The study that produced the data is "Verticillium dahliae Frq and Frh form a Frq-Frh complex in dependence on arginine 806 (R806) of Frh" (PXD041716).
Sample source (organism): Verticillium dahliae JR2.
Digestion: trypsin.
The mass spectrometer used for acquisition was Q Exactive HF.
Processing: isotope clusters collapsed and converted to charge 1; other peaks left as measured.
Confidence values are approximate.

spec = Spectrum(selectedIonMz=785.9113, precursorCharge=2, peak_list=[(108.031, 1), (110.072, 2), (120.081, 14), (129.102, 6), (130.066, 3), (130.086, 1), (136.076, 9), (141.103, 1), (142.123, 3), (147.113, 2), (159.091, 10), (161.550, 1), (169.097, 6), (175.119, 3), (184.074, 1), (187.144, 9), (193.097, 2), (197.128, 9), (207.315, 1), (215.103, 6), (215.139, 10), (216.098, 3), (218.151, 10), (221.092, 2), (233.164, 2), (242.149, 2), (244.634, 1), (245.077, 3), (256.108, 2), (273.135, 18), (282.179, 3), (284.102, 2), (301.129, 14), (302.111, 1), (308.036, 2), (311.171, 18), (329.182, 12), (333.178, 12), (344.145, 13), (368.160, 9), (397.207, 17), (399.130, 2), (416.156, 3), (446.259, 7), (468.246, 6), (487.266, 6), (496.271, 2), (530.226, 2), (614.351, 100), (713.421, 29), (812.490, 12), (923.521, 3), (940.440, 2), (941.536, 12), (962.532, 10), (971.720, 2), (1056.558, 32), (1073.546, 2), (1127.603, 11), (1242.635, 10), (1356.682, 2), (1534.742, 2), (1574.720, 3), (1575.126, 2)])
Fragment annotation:
- y1-H2O, 129.102
- y1-NH3, 130.086
- int PA-CO, 141.103
- y1, 147.113
- imm(W), 159.091
- int PA, 169.097
- a2, 187.144
- b2-H2O, 197.128
- b2, 215.139
- int TN, 216.098
- y2, 218.151
- int DE, 245.077
- int NW-CO, 273.135
- int PAL, 282.179
- int NW, 301.129
- b3-H2O, 311.171
- b3, 329.182
- y3, 333.178
- int DEV, 344.145
- int PALD, 397.207
- int NWD, 416.156
- y4, 446.259
- int PALDA, 468.246
- int WDEV, 530.226
- y6, 614.351
- y7, 713.421
- y8, 812.490
- y9-H2O, 923.521
- b8-NH3, 940.440
- y9, 941.536
- y10, 1056.558
- y11, 1242.635
- y12, 1356.682
Potential peptides:
* LTNWDEVVPALDAK 99%
Modifications: none | Elemental formula: C71H111N17O23 | Monoisotopic mass: 1569.8039 Da | Mass error: +2.7 ppm | Matched intensity: 78% | Organism: Verticillium dahliae | Precursor neutral mass: 1569.808 Da | Stretches of unproven order: L1-T2, P9-A10